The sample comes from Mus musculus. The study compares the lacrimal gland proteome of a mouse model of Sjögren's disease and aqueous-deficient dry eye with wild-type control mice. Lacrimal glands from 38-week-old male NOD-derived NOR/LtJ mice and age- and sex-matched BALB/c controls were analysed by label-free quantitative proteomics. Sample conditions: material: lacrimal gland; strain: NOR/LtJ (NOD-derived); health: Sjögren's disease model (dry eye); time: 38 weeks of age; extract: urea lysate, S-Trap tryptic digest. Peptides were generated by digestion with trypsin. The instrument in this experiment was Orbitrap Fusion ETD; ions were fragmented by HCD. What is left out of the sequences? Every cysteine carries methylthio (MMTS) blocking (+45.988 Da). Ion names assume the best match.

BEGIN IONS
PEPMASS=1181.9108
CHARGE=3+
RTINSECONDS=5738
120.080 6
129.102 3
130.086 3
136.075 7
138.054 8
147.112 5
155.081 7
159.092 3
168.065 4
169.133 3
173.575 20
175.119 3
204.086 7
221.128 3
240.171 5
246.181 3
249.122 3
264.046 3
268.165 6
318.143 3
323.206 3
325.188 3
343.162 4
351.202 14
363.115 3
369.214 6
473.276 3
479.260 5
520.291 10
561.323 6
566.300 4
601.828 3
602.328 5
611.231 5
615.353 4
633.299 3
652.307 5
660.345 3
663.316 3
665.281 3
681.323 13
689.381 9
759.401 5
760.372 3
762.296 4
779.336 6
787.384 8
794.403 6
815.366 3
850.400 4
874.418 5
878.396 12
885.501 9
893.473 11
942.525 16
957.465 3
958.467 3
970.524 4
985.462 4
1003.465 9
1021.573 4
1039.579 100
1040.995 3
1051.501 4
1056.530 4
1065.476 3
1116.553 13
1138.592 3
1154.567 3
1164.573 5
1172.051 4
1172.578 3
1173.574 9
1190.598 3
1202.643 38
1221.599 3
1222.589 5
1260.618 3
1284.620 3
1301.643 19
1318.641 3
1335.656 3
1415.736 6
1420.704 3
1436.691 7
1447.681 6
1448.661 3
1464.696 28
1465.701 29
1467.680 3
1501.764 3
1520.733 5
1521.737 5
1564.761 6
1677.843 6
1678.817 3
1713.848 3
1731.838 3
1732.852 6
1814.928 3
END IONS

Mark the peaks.
ion	m/z
imm F	120.08
y1-H2O	129.10
y1-NH3	130.09
imm Y	136.08
y1	147.11
internal-PG	155.08
internal-TF-CO	221.13
y2	246.18
internal-TF	249.12
internal-CN	264.05
internal-PGI	268.17
internal-YPG	318.14
internal-PVQ	325.19
internal-PGPV	351.20
internal-CNV	363.12
internal-PGIT	369.21
internal-PGPVQ	479.26
y10++	520.29
y5	561.32
y11++	601.83
b6-NH3	633.30
internal-PGITFC	665.28
y6	689.38
b7	787.38
b8	874.42
y8	885.50
y9	942.53
b9-H2O	985.46
b9	1003.47
y10-H2O	1021.57
y10	1039.58
b10	1116.55
b11	1173.57
y11	1202.64
b12-NH3	1284.62
b12	1301.64
y24++	1335.66
y13	1415.74
a13	1436.69
y26++	1447.68
b13	1464.70
b13 M+1	1465.70
y14	1564.76
b16-H2O	1713.85
b16	1731.84
b16 M+1	1732.85

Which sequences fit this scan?
GFFNALHSELGQYPGITFCNVYPGPVQSDIVK (secure, 99%)